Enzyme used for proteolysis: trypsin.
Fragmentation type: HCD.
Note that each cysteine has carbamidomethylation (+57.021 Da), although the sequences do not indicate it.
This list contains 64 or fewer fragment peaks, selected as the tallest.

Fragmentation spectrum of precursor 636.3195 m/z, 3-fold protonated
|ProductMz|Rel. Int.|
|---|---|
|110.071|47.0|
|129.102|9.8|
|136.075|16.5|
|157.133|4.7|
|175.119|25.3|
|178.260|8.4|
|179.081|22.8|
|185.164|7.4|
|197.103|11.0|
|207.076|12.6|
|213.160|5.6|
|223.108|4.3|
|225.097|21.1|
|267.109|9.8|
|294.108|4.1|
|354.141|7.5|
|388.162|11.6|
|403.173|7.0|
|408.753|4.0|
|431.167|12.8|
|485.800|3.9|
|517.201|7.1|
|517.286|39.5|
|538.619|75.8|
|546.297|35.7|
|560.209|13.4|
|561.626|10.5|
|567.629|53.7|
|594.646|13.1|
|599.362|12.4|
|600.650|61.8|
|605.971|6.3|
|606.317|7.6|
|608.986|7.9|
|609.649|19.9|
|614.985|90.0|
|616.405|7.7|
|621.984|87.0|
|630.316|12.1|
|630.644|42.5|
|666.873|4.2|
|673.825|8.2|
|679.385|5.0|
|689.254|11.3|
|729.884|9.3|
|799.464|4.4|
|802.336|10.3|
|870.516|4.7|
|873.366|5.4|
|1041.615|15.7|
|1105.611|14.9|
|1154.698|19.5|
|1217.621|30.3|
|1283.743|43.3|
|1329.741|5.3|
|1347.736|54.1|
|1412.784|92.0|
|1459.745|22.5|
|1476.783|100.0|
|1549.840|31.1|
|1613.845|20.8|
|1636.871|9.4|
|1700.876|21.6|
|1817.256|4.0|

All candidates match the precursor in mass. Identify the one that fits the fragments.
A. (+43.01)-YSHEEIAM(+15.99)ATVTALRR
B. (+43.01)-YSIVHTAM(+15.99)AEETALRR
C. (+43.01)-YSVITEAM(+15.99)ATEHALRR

A, namely (+43.01)-YSHEEIAM(+15.99)ATVTALRR. Matches (b and y ions) = 14 for A, 5 for B and 5 for C.

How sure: probable, 90%
Peak identities:
110.071: imm H
136.075: imm Y
175.119: y1
179.081: a1
207.076: b1
294.108: b2
354.141: int. SHE
403.173: a3
408.753: y7^2
431.167: b3
538.619: y14^3
560.209: b4
567.629: y15^3
599.362: y5-17
614.985: precursor-64^3
630.316: precursor-18^3
630.644: precursor-17^3
689.254: b5
729.884: y13-18^2
802.336: b6
870.516: y8-17
873.366: b7
1041.615: y10-64
1105.611: y10
1154.698: y11-64
1283.743: y12-64
1329.741: y12-18
1347.736: y12
1412.784: y13-64
1459.745: y13-17
1476.783: y13
1549.840: y14-64
1613.845: y14
1636.871: y15-64
1700.876: y15